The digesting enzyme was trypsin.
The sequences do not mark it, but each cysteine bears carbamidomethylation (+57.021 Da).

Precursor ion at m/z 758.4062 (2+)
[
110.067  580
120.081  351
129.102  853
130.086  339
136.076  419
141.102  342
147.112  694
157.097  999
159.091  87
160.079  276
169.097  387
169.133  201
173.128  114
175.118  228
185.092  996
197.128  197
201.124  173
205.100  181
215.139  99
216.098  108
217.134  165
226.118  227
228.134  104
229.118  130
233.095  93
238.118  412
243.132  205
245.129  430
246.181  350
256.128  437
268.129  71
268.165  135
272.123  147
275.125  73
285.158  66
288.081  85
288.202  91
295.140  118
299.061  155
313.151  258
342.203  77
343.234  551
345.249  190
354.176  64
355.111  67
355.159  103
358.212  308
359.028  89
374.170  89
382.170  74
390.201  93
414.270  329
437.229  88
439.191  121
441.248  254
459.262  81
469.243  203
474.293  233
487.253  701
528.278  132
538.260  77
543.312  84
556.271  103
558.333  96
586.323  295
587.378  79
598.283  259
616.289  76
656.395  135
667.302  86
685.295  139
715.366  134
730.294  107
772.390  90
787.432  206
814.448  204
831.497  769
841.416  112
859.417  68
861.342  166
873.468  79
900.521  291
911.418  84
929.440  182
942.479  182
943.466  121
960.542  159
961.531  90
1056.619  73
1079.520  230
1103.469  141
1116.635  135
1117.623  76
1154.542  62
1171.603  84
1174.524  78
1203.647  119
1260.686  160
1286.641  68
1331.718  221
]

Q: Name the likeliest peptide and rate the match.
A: SPAGSGVEPFLEVVK (firm, 99%)

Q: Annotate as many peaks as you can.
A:
  157.097 a2
  185.092 b2
  129.102 y1-H2O
  831.497 y7
  487.253 internal-EPFL
  147.112 y1
  256.128 b3
  238.118 b3-H2O
  120.081 immonium F
  246.181 y2
  130.086 y1-NH3
  358.212 internal-PFL
  586.323 internal-PFLEV
  313.151 b4
  474.293 y4
  226.118 internal-PAG
  1331.718 y13
  469.243 internal-PAGSGV
  345.249 y3
  929.440 b10
  1260.686 y12
  960.542 y8
  1116.635 y10
  528.278 a7
  439.191 b6-H2O
  1203.647 y11
  295.140 b4-H2O
  216.098 internal-AGS
  228.134 a3
  556.271 b7
  390.201 internal-FLE
  374.170 internal-EPF
  667.302 b8-H2O
  911.418 b10-H2O
  587.378 y5
  342.203 internal-LEV
  538.260 b7-H2O
  382.170 b5-H2O
  285.158 a4

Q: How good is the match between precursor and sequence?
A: Computed m/z 758.4063, giving -0.1 ppm error.